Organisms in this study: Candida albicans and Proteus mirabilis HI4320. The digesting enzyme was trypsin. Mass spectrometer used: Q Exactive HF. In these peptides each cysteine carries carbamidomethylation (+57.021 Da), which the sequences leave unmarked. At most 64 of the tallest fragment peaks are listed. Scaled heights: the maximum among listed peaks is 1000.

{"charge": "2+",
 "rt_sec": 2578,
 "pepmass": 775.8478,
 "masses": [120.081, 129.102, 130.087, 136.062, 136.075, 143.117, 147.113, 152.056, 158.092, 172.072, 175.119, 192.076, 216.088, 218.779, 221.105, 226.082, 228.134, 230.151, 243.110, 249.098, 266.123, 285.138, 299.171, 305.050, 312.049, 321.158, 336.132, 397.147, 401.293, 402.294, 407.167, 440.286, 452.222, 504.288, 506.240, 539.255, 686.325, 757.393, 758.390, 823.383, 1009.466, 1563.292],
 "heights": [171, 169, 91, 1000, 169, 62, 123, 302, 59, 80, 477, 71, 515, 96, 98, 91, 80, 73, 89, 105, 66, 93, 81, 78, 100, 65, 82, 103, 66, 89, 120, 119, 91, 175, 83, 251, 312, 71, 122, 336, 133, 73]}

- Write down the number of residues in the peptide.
  The peptide is 12 residues long.

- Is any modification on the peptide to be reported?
  No, there is none to report.

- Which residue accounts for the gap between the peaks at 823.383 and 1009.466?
  They sit 186.083 apart, and that matches tryptophan (W) (residue mass 186.079).

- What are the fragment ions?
  175.119 (y1+) | 452.222 (y3+) | 539.255 (y4+) | 686.325 (y5+) | 823.383 (y6+) | 1009.466 (y7+) | 172.072 (b2+) | 158.092 (y1-NH3+) | 321.158 (y2-NH3+) | 397.147 (b4-NH3+) | 120.081 (imm(F)) | 136.075 (imm(Y))

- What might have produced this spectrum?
  GNQNQWHFSNYR (confidence 99%)

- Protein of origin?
  Fimbrial adhesin (PMI0533, B4EV65, Proteus mirabilis), residues 313 to 324.

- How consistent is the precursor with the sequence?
  m/z (calc) = 775.8478; error = 0.0 ppm.

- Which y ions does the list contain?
  y1, y3, y4, y5, y6 and y7.

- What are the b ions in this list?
  b2.